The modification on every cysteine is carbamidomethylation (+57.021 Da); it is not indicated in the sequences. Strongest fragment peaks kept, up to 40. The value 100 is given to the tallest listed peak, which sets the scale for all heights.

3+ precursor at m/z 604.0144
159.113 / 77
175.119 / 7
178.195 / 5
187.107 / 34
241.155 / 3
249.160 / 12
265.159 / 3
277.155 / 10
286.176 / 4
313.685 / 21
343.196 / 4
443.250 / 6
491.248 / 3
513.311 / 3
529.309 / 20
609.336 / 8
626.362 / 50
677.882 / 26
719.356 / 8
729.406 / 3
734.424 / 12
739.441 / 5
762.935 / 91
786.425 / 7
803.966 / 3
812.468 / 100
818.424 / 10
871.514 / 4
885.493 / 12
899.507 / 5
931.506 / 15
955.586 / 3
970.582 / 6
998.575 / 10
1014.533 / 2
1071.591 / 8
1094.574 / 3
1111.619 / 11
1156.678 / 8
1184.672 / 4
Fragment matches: 175.119 = y1; 529.309 = y5; 265.159 = y5 2+; 626.362 = y6; 313.685 = y6 2+; 739.441 = y7; 1111.619 = y10; 677.882 = y12 2+; 734.424 = y13 2+; 762.935 = y14 2+; 812.468 = y15 2+; 187.107 = b2; 286.176 = b3; 343.196 = b4; 1071.591 = b10; 1184.672 = b11; 609.336 = y6-NH3; 159.113 = a2; 1156.678 = a11
Peptide: SVVGISRPFQIPPGSLR
Certainty: 99%
Mods: none
Elemental formula: C82H136N24O22
Calculated mass: 1809.0261 Da
Precursor mass error: -2.6 ppm
Bonds covered: 9 of 16
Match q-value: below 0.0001
Protein: Inositol polyphosphate 5-phosphatase K (INPP5K, Q9BT40)

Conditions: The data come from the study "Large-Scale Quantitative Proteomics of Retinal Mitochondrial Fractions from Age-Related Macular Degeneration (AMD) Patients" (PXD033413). Source organism: Homo sapiens. The sample: material: retinal pigment epithelium, organelle-enriched fraction; clinical group: no AMD (Minnesota Grading System stage 1). Digestion enzyme: trypsin. MS/MS acquired on Orbitrap Fusion Lumos.